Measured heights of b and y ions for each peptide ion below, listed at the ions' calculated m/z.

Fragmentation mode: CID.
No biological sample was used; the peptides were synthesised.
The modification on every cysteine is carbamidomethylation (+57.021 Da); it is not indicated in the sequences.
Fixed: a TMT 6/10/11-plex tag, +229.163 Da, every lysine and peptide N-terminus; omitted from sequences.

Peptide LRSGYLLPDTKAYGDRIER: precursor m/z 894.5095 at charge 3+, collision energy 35
[417.246,8] <y3>
[460.282,2] <b6 2+>
[499.355,2] <b2>
[516.824,2] <b7 2+>
[573.347,16] <y4>
[622.864,7] <b9 2+>
[668.880,1] <y9 2+>
[688.374,7] <y5>
[719.404,69] <y10 2+>
[806.472,3] <b5>
[825.444,4] <y12 2+>
[852.016,7] <b11 2+>
[919.556,4] <b6>
[969.067,5] <b13 2+>
[979.496,1] <y8>
[997.577,4] <b14 2+>
[1032.640,7] <b7>
[1048.571,3] <y16 2+>
[1055.091,94] <b15 2+>
[1092.087,5] <y17 2+>
[1133.141,6] <b16 2+>
[1189.683,5] <b17 2+>
[1244.720,100] <b9>
[1254.205,65] <b18 2+>

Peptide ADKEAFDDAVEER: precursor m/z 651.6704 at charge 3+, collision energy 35
[301.207,2] <b1>
[304.162,33] <y2>
[387.250,2] <b3 2+>
[416.234,22] <b2>
[417.185,3] <y7 2+>
[433.204,2] <y3>
[451.771,23] <b4 2+>
[487.290,11] <b5 2+>
[526.238,2] <y9 2+>
[532.273,2] <y4>
[560.824,8] <b6 2+>
[603.310,40] <y5>
[618.337,69] <b7 2+>
[675.851,70] <b8 2+>
[711.369,25] <b9 2+>
[718.337,22] <y6>
[760.904,2] <b10 2+>
[769.388,33] <y11 2+>
[825.425,100] <b11 2+>
[826.902,7] <y12 2+>
[833.364,4] <y7>
[889.946,34] <b12 2+>
[902.535,2] <b4>
[980.432,5] <y8>
[1051.469,5] <y9>

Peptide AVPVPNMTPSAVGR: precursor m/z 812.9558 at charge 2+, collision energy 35
[301.207,25] <b1>
[400.276,47] <b2>
[497.328,4] <b3>
[515.261,4] <y10 2+>
[586.331,10] <y6>
[596.397,19] <b4>
[662.856,3] <y13 2+>
[687.378,3] <y7>
[818.419,1] <y8>
[938.533,3] <b7>
[1029.515,33] <y10>
[1039.581,8] <b8>
[1128.583,4] <y11>
[1225.636,100] <y12>
[1324.704,9] <y13>
[1393.771,1] <b12>
[1450.793,2] <b13>

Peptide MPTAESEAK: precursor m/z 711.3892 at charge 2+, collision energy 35
[361.211,42] <b1>
[376.276,9] <y1>
[447.313,20] <y2>
[458.263,1] <b2>
[531.287,10] <y8 2+>
[559.311,4] <b3>
[576.355,5] <y3>
[630.348,5] <b4>
[663.387,21] <y4>
[759.391,12] <b5>
[792.430,8] <y5>
[846.423,3] <b6>
[863.467,6] <y6>
[964.515,3] <y7>
[975.465,12] <b7>
[1046.503,5] <b8>
[1061.568,100] <y8>

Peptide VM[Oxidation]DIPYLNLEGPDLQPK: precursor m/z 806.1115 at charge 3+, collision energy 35
[301.197,3] <y3 2+>
[329.239,3] <b1>
[376.276,10] <y1>
[473.328,100] <y2>
[476.274,2] <b2>
[556.811,4] <y8 2+>
[591.301,2] <b3>
[601.387,23] <y3>
[613.353,4] <y9 2+>
[670.375,1] <y10 2+>
[704.385,32] <b4>
[714.471,5] <y4>
[726.917,3] <y11 2+>
[829.498,2] <y5>
[856.975,5] <y13 2+>
[913.517,2] <y14 2+>
[926.551,11] <y6>
[964.501,12] <b6>
[971.030,2] <y15 2+>
[983.572,15] <y7>
[1044.548,2] <y16 2+>
[1077.585,10] <b7>
[1112.615,6] <y8>
[1191.628,7] <b8>
[1304.712,8] <b9>
[1433.755,19] <b10>
[1490.776,9] <b11>

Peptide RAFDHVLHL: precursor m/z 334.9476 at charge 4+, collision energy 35
[132.102,15] <y1>
[193.639,1] <b1 2+>
[241.160,27] <y4 2+>
[269.161,9] <y2>
[286.159,35] <b5 3+>
[302.692,22] <b3 2+>
[309.690,18] <y5 2+>
[319.182,5] <b6 3+>
[356.877,2] <b7 3+>
[360.206,61] <b4 2+>
[382.245,40] <y3>
[402.563,83] <b8 3+>
[428.735,100] <b5 2+>
[440.737,3] <y7 2+>
[478.269,29] <b6 2+>
[481.313,19] <y4>
[534.811,65] <b7 2+>
[719.404,1] <b4>

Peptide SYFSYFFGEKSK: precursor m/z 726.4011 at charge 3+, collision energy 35
[317.202,21] <b1>
[376.276,40] <y1>
[410.786,47] <y3 2+>
[463.308,42] <y2>
[475.308,15] <y4 2+>
[480.266,25] <b2>
[503.818,44] <y5 2+>
[577.353,60] <y6 2+>
[627.334,45] <b3>
[650.887,44] <y7 2+>
[714.366,26] <b4>
[732.419,9] <y8 2+>
[775.935,64] <y9 2+>
[820.566,20] <y3>
[849.469,100] <y10 2+>
[857.948,48] <b10 2+>
[877.429,35] <b5>
[901.464,38] <b11 2+>
[931.000,91] <y11 2+>
[949.608,10] <y4>
[1006.630,35] <y5>
[1024.498,41] <b6>
[1153.698,17] <y6>
[1171.566,17] <b7>
[1228.588,7] <b8>
[1300.767,9] <y7>
[1357.630,16] <b9>
[1463.830,2] <y8>

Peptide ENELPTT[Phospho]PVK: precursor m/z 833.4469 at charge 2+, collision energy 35
[359.213,4] <b1>
[376.276,33] <y1>
[427.733,3] <y5 2+>
[473.256,12] <b2>
[475.344,5] <y2>
[532.801,1] <y7 2+>
[572.397,100] <y3>
[597.323,1] <y8 2+>
[602.298,16] <b3>
[654.344,4] <y9 2+>
[715.382,46] <b4>
[753.411,5] <y4>
[812.435,7] <b5>
[854.459,2] <y5>
[913.483,3] <b6>
[951.511,17] <y6>
[1064.595,4] <y7>
[1094.497,5] <b7>
[1191.550,1] <b8>
[1193.638,2] <y8>
[1290.618,8] <b9>
[1307.681,4] <y9>

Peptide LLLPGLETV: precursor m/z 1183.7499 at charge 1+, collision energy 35
[343.254,8] <b1>
[456.338,39] <b2>
[569.422,100] <b3>
[615.335,30] <y6>
[666.475,3] <b4>
[723.497,9] <b5>
[728.419,11] <y7>
[836.581,27] <b6>
[841.503,2] <y8>
[965.623,49] <b7>
[1066.671,27] <b8>

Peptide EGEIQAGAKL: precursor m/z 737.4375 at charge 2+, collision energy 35
[344.731,1] <y5 2+>
[359.213,24] <b1>
[416.234,9] <b2>
[489.360,26] <y2>
[545.277,91] <b3>
[558.335,1] <y9 2+>
[560.397,13] <y3>
[617.418,59] <y4>
[658.361,60] <b4>
[671.890,100] <b9 2+>
[688.456,55] <y5>
[786.419,53] <b5>
[816.514,47] <y6>
[857.457,38] <b6>
[914.478,16] <b7>
[929.598,56] <y7>
[985.515,23] <b8>
[1058.641,7] <y8>
[1115.662,41] <y9>

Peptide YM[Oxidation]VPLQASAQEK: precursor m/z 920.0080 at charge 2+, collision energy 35
[376.276,15] <y1>
[393.234,16] <b1>
[505.318,9] <y2>
[540.269,28] <b2>
[600.843,2] <y9 2+>
[633.377,10] <y3>
[639.337,35] <b3>
[704.414,11] <y4>
[791.446,16] <y5>
[849.474,6] <b5>
[862.483,20] <y6>
[977.533,9] <b6>
[990.542,8] <y7>
[1048.570,7] <b7>
[1103.626,3] <y8>
[1135.602,4] <b8>
[1200.679,100] <y9>
[1206.639,4] <b9>
[1299.747,10] <y10>
[1334.698,3] <b10>
[1446.782,6] <y11>
[1463.740,9] <b11>